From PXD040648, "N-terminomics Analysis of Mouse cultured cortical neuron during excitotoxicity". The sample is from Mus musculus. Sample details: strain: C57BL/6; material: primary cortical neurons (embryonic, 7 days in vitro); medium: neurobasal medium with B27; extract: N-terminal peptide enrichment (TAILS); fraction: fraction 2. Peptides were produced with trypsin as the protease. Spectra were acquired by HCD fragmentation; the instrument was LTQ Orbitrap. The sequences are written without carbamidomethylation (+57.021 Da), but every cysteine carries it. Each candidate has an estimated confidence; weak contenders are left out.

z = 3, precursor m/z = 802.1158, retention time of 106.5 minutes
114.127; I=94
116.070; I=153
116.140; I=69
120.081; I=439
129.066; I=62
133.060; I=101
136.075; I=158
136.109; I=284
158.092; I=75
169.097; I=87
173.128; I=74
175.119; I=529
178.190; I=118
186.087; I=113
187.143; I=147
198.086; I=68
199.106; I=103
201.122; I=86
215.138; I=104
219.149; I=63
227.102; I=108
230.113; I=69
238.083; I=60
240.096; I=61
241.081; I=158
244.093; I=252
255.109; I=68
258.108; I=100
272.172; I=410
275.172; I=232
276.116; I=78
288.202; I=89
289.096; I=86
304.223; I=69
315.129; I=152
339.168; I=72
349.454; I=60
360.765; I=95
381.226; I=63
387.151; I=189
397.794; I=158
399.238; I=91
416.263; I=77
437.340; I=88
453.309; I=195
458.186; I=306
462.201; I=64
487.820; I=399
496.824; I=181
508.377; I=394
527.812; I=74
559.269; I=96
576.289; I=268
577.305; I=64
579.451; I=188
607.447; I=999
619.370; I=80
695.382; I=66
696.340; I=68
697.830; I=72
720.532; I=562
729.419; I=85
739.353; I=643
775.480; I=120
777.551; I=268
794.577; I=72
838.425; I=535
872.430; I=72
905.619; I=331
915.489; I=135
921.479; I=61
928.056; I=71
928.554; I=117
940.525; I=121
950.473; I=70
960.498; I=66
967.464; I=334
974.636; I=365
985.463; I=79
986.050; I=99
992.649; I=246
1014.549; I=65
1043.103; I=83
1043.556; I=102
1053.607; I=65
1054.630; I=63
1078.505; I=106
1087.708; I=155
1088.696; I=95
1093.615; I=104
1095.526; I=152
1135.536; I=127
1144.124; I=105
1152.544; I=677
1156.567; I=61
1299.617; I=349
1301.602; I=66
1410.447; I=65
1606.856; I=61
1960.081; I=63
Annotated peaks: {"175.119": "y1", "288.202": "y2", "416.263": "y3", "576.289": "y4", "739.353": "y5", "838.425": "y6", "967.464": "y7", "1095.526": "y8", "1152.544": "y9", "1299.617": "y10", "437.340": "b3", "508.377": "b4", "607.447": "b5", "304.223": "b5 2+", "720.532": "b6", "360.765": "b6 2+", "777.551": "b7", "905.619": "b8", "453.309": "b8 2+", "992.649": "b9", "496.824": "b9 2+", "158.092": "y1-NH3", "399.238": "y3-NH3", "559.269": "y4-NH3", "1078.505": "y8-NH3", "1135.536": "y9-NH3", "974.636": "b9-H2O", "487.820": "b9-H2O 2+", "1087.708": "b10-H2O", "1088.696": "b10-NH3", "986.050": "b17-H2O 2+", "136.109": "a1", "579.451": "a5", "173.128": "int SL-CO", "186.087": "int GQ", "201.122": "int SL", "230.113": "int QE-CO", "240.096": "int QE-H2O", "258.108": "int QE", "289.096": "int CQ", "315.129": "int GQE", "462.201": "int FGQE", "120.081": "imm. F", "136.075": "imm. Y"}
Proposed sequence: [Dimethyl:2H(4)]-MK[Dimethyl:2H(4)]IAVIGQSLFGQEVYCQLR
How sure: 90%
PTMs: a deuterated dimethyl label on the N-terminus and a deuterated dimethyl label on K2; Monoisotopic mass: 2403.3258 Da; Precursor error: -0.1 ppm; Bond coverage: 17 of 19; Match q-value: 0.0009; Taxon: Mus musculus; Order not fixed by the main ion series: M1-I3